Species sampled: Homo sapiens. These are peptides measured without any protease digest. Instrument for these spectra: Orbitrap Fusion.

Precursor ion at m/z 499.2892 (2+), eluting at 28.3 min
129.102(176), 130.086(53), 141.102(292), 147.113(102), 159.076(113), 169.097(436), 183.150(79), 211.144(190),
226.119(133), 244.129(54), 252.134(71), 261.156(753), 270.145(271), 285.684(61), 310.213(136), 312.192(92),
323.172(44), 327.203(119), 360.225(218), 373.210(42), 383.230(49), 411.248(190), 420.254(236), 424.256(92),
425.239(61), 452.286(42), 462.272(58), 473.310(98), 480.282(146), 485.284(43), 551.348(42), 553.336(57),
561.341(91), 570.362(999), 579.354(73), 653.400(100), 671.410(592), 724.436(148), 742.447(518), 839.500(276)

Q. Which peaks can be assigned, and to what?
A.
* 129.10 = y1-H2O
* 130.09 = y1-NH3
* 141.10 = int(AP-CO)
* 147.11 = y1
* 159.08 = b2
* 169.10 = int(AP)
* 183.15 = int(PL-CO)
* 211.14 = int(PL)
* 244.13 = y2-NH3
* 252.13 = int(PAT-H2O)
* 261.16 = y2
* 270.15 = int(PAT)
* 285.68 = y5++
* 310.21 = int(PLV)
* 312.19 = int(TPL)
* 327.20 = y6-H2O++
* 360.23 = y3
* 383.23 = int(ATPL)
* 411.25 = y8-H2O++
* 420.25 = y8++
* 424.26 = int(PLVN)
* 473.31 = y4
* 480.28 = int(PATPL)
* 553.34 = y5-NH3
* 570.36 = y5
* 579.35 = int(PATPLV)
* 653.40 = y6-H2O
* 671.41 = y6
* 724.44 = y7-H2O
* 742.45 = y7
* 839.50 = y8

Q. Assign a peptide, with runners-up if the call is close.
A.
1) SAPATPLVNK (prob. 0.99)

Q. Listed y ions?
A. y1, y2, y3, y4, y5, y6, y7 and y8.

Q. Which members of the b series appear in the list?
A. b2.

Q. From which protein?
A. Cordon-bleu protein-like 1 (COBLL1, Q53SF7), residues 256 to 265.

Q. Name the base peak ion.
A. Identity of m/z 570.362: y5 - the last 5 residues (PLVNK), charge 1+.